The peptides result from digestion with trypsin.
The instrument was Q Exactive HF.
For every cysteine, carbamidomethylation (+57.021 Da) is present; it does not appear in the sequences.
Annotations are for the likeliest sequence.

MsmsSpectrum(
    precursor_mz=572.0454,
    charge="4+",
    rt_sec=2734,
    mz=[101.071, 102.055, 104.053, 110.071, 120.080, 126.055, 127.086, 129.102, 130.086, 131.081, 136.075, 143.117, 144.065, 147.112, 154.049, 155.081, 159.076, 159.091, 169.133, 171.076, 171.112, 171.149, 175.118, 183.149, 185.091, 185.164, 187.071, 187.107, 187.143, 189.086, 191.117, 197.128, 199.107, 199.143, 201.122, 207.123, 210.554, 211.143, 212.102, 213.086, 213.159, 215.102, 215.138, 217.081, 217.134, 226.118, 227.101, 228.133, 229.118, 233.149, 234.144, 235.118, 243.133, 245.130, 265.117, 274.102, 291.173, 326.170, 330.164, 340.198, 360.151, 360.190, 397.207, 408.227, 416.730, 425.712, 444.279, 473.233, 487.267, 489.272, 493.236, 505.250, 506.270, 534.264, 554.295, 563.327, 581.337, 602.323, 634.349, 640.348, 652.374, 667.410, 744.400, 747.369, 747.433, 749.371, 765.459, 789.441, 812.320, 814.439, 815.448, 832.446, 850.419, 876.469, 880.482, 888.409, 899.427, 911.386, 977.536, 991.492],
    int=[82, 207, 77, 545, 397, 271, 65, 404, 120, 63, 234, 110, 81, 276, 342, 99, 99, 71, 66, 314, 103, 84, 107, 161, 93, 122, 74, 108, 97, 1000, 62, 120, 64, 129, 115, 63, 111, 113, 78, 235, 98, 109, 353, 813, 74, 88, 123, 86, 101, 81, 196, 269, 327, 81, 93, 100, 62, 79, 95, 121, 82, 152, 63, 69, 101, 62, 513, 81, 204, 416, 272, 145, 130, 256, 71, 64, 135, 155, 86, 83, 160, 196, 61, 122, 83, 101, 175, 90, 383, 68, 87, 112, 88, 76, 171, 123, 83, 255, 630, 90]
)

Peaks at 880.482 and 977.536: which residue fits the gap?
The residue mass of proline (P) is 97.053, which matches the gap of 97.054.

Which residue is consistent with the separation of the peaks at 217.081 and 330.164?
The difference is 113.083, which corresponds to leucine or isoleucine (L/I), residue mass 113.084.

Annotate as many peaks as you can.
102.055 -> imm. E, 110.071 -> imm. H, 120.080 -> imm. F, 129.102 -> y1-H2O, 130.086 -> y1-NH3, 147.112 -> y1, 189.086 -> a2, 217.081 -> b2, 234.144 -> y2, 291.173 -> y5++, 326.170 -> int. PDL, 330.164 -> b3, 397.207 -> int. PDLA, 444.279 -> y4, 489.272 -> y9++, 505.250 -> int. PHVNG, 534.264 -> int. PDLAH, 563.327 -> y5-H2O, 581.337 -> y5, 652.374 -> y6, 765.459 -> y7, 880.482 -> y8, 888.409 -> b8-H2O, 977.536 -> y9

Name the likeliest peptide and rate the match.
SELEPHVNGPFTPDLAHPISK (high, 99%)

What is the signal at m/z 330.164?
You are looking at b3 at m/z 330.164, which corresponds to the first 3 residues (SEL), charge 1+.

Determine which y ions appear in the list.
y1, y2, y4, y5, y6, y7, y8 and y9.

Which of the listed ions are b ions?
b2 and b3.